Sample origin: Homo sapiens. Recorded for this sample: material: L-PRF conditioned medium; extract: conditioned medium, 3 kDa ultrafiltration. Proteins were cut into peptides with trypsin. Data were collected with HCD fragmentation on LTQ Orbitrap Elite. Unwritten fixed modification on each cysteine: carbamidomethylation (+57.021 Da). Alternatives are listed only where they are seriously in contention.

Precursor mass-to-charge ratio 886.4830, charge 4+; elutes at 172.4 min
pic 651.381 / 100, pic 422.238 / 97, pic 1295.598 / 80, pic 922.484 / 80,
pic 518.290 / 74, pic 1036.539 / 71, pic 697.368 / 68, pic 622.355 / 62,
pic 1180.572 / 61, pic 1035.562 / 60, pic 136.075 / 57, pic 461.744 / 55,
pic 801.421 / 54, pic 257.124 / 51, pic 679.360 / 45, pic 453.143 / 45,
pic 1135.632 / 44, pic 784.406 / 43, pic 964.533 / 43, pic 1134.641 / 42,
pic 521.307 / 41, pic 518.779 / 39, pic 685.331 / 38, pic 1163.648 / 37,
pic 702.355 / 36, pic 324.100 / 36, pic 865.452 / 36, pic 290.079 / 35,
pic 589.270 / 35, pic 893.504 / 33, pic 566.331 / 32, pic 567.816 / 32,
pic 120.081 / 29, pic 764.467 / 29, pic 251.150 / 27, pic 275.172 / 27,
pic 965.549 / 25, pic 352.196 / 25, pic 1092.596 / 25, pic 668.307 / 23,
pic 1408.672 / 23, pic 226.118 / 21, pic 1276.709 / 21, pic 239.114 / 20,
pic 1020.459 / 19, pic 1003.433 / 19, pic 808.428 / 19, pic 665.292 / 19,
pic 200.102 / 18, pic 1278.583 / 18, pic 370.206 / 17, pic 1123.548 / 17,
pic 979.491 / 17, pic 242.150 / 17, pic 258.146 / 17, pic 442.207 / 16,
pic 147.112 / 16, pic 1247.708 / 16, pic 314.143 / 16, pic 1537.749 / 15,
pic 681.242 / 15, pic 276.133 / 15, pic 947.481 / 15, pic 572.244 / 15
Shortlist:
  TIHLTMPQLVLQGSYDLQDLLAQAELPAILHT | firm
Mods: none
Monoisotopic mass: 3541.8854 Da
Error: +4.9 ppm
Matched intensity: 47%
Cleavages seen: 17 of 31
From protein: Angiotensinogen (AGT, P01019)
Residues: 367-398
Species: Homo sapiens
Precursor neutral mass: 3541.903 Da
Specificity: one end was not made by the enzyme
Order not shown by the fragments: T1-H3, L4-T5, P7-Q8, Q12-L20, P27-A28, H31-T32
Assigned peaks:
y6: 651.381
b8: 922.484
b9^2: 518.290
b6: 697.368
b9: 1035.562
Y immonium: 136.075
b8^2: 461.744
y2: 257.124
b6-H2O: 679.360
y9: 964.533
b10: 1134.641
y11: 1163.648
y8: 893.504
b5: 566.331
b10^2: 567.816
y7: 764.467
int(IH): 251.150
b3: 352.196
y10: 1092.596
int(PQ): 226.118
y12: 1276.709
y2-H2O: 239.114
y15-NH3^2: 808.428
int(AQ): 200.102
y3: 370.206
y4^2: 242.150
b11: 1247.708
b17-NH3^2: 947.481